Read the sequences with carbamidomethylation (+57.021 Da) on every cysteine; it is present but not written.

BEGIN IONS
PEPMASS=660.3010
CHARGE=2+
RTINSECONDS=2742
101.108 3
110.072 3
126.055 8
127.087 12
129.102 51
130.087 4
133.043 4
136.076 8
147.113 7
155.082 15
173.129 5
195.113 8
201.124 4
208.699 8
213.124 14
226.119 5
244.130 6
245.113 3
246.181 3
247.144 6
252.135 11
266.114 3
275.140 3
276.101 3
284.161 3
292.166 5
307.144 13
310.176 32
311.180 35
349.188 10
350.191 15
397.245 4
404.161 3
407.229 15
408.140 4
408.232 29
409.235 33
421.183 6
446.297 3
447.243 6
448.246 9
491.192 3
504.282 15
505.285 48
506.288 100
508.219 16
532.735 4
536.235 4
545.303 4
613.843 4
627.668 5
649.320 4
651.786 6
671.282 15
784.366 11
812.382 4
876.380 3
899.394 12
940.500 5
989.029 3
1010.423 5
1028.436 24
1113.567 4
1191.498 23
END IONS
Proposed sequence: KYEDLYSNCK, very strong, 99%
Mods: only the fixed ones; Elemental formula: C57H86N14O20S; Share of listed intensity explained: 32%; From protein: Cysteine-rich secretory protein 3 (CRISP3, P54108); Protein positions: 208-217; Protein's organism: Homo sapiens; Observed mass: 1318.587 Da
What each peak is:
a1 101.108
y1-H2O 129.102
y1-NH3 130.087
immonium C(cam) 133.043
immonium Y 136.076
y1 147.113
b2-NH3 275.140
b2 292.166
y2 307.144
y3-NH3 404.161
internal YED 408.140
y3 421.183
y4-NH3 491.192
y4 508.219
b4 536.235
b5 649.320
prec-NH3^2 651.786
y5 671.282
y6 784.366
b6 812.382
y7 899.394
y8-H2O 1010.423
y8 1028.436
y9 1191.498

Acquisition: Organism(s): Homo sapiens. Experimental condition: material: stimulated saliva; extract: LysC and trypsin digest; method: nano-LC C18 reversed phase, Q Exactive HF, top12 DDA HCD. Fragmentation: HCD.